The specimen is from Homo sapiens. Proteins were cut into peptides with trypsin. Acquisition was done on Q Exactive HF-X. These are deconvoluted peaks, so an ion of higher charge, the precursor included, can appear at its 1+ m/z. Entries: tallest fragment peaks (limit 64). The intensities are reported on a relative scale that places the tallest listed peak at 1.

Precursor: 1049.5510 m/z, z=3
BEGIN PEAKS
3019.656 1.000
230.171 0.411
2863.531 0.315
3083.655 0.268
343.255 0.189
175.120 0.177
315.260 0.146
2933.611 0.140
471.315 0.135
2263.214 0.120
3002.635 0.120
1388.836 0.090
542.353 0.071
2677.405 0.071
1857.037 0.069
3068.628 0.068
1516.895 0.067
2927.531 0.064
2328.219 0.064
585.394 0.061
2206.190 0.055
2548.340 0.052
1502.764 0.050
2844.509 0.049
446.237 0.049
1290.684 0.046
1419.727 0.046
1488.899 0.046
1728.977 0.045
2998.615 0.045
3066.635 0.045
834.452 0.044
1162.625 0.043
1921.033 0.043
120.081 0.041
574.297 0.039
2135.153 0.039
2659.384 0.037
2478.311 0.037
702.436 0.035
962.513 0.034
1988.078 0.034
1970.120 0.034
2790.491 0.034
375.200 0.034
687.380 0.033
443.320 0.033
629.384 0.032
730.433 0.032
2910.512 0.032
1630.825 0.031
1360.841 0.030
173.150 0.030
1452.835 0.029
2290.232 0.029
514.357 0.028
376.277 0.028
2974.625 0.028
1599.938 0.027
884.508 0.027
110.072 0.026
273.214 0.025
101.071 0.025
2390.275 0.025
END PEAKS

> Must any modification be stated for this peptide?
Modified: yes (a TMT 6/10/11-plex tag on the N-terminus, oxidation on M6, a TMT 6/10/11-plex tag on K9 and oxidation on M11).

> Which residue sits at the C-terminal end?
Arginine (R)

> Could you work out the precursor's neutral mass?
From (m/z − 1.00728) × 3 we get 3145.631 Da.

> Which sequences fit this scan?
  (+229.16)-IQASTM(+15.99)AFK(+229.16)QM(+15.99)EQISQFLQAAER, 0.99

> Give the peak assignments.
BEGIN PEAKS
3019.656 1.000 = ?
230.171 0.411 = intact tag
2863.531 0.315 = ?
3083.655 0.268 = ?
343.255 0.189 = b1
175.120 0.177 = y1
315.260 0.146 = a1
2933.611 0.140 = ?
471.315 0.135 = b2
2263.214 0.120 = ?
3002.635 0.120 = ?
1388.836 0.090 = b9-64
542.353 0.071 = b3
2677.405 0.071 = ?
1857.037 0.069 = ?
3068.628 0.068 = ?
1516.895 0.067 = b10-64
2927.531 0.064 = ?
2328.219 0.064 = ?
585.394 0.061 = ?
2206.190 0.055 = y17-64
2548.340 0.052 = ?
1502.764 0.050 = y13-64
2844.509 0.049 = ?
446.237 0.049 = y4
1290.684 0.046 = y11
1419.727 0.046 = y12
1488.899 0.046 = ?
1728.977 0.045 = ?
2998.615 0.045 = ?
3066.635 0.045 = ?
834.452 0.044 = y7
1162.625 0.043 = y10
1921.033 0.043 = b13-64
120.081 0.041 = imm(F)
574.297 0.039 = y5
2135.153 0.039 = y16-64
2659.384 0.037 = ?
2478.311 0.037 = ?
702.436 0.035 = a5
962.513 0.034 = y8
1988.078 0.034 = y15-64
1970.120 0.034 = ?
2790.491 0.034 = ?
375.200 0.034 = y3
687.380 0.033 = y6
443.320 0.033 = a2
629.384 0.032 = b4
730.433 0.032 = b5
2910.512 0.032 = ?
1630.825 0.031 = y14-64
1360.841 0.030 = ?
173.150 0.030 = ?
1452.835 0.029 = b9
2290.232 0.029 = ?
514.357 0.028 = a3
376.277 0.028 = ?
2974.625 0.028 = ?
1599.938 0.027 = ?
884.508 0.027 = b7-64
110.072 0.026 = ?
273.214 0.025 = ?
101.071 0.025 = imm(Q)
2390.275 0.025 = ?
END PEAKS

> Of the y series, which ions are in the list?
y1, y3, y4, y5, y6, y7, y8, y10, y11 and y12.

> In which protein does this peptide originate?
Transgelin-2 (TAGLN2, P37802), residues 80 to 102.

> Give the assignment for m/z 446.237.
The ion at m/z 446.237 is y4, corresponding to the last 4 residues (AAER), charge 1+.